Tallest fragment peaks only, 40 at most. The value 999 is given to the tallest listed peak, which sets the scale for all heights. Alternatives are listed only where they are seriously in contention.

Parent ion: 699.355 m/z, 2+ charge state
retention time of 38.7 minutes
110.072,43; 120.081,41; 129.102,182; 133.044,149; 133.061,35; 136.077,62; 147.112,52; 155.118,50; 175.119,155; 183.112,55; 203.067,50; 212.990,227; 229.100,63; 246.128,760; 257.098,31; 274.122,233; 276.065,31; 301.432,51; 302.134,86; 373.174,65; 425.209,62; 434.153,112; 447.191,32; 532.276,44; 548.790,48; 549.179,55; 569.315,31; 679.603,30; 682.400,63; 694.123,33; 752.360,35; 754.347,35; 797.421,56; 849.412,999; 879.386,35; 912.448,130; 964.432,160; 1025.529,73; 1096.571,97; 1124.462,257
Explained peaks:
110.07	immonium H
175.12	y1
203.07	b2
302.13	b3
373.17	b4
548.79	y9²⁺
569.32	y4
682.40	y5
797.42	y6
912.45	y7
1025.53	y8
1096.57	y9
Putative IDs: {"SDVAIDDISLH[Carbamidomethyl]R": "fair, 70%"}

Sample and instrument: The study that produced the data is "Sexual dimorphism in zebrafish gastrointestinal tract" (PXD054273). The origin of the sample is Danio rerio. Recorded for this sample: material: gastrointestinal tract. Enzyme: trypsin. Spectra were acquired by HCD fragmentation; the instrument was Q Exactive HF.